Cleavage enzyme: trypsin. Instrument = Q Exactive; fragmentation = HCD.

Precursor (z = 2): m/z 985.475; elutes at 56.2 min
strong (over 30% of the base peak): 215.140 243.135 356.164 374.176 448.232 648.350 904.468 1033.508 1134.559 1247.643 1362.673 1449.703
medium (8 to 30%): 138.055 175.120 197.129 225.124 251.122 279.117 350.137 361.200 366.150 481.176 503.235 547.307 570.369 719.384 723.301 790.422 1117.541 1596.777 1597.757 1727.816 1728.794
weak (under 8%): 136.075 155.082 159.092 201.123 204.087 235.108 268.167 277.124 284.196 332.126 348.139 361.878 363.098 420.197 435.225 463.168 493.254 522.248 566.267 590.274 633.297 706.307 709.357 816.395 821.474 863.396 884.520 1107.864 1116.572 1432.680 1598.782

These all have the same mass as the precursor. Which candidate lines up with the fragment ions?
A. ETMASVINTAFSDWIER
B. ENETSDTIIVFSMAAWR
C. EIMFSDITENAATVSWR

Pick C, EIMFSDITENAATVSWR.

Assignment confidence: 99%
Assignments: 175.12 -> y1, 361.20 -> y2, 448.23 -> y3, 547.31 -> y4, 648.35 -> y5, 719.38 -> y6, 790.42 -> y7, 904.47 -> y8, 1033.51 -> y9, 1134.56 -> y10, 1247.64 -> y11, 1362.67 -> y12, 1449.70 -> y13, 1596.78 -> y14, 1727.82 -> y15, 243.14 -> b2, 374.18 -> b3, 723.30 -> b6, 1117.54 -> y10-17, 1432.68 -> y13-17, 225.12 -> b2-18, 356.16 -> b3-18, 503.24 -> b4-18, 215.14 -> a2, 201.12 -> internal-TV, 235.11 -> internal-FS, 251.12 -> internal-MF-28, 279.12 -> internal-MF, 332.13 -> internal-FSD-18, 348.14 -> internal-MFS-18, 350.14 -> internal-FSD, 366.15 -> internal-MFS, 481.18 -> internal-MFSD, 159.09 -> W immonium